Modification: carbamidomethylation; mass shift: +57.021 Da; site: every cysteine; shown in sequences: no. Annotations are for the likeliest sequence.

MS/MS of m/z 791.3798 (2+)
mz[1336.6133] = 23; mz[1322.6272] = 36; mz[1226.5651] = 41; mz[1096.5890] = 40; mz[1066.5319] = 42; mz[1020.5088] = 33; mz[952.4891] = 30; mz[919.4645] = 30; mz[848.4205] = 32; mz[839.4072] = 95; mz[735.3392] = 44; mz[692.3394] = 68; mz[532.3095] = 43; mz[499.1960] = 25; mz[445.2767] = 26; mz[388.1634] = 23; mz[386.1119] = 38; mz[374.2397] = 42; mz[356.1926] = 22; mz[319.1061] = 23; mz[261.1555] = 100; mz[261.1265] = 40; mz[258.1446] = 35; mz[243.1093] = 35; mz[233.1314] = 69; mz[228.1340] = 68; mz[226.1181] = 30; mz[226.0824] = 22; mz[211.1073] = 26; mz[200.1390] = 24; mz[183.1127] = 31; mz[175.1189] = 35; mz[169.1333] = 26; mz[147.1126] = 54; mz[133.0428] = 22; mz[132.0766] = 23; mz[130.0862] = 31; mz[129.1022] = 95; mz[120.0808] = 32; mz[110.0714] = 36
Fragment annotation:
261.1555 → y2+
129.1022 → y1-H2O+
839.4072 → y7+
228.1340 → b2+
692.3394 → y6+
147.1126 → y1+
532.3095 → y5+
374.2397 → y3+
1066.5319 → y9+
1226.5651 → y10+
243.1093 → int. NQ
120.0808 → imm(F)
130.0862 → y1-NH3+
952.4891 → y8+
211.1073 → b2-NH3+
445.2767 → y4+
499.1960 → b4-NH3+
200.1390 → a2+
388.1634 → int. CNL
319.1061 → int. CSA
1336.6133 → y11-H2O+
133.0428 → imm(C(cam))
356.1926 → b3+
Top hit: INQCNLFCSALNK (confident, 99%)
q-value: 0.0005; Measured neutral mass: 1580.745 Da; Order not fixed by the main ion series: I1-N2

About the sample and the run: The study covers Spodoptera frugiperda and Trichoplusia ni. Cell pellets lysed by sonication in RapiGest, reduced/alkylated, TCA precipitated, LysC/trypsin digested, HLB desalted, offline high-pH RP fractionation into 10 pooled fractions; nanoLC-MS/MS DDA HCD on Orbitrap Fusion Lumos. Sample details: strain: Sf21; material: cells; extract: tryptic peptides, high pH reversed-phase prefractionated; method: MaxQuant Andromeda peak list, HCD FTMS. The protease used was trypsin. Charge deconvolution was applied to those fragments whose charge was readable.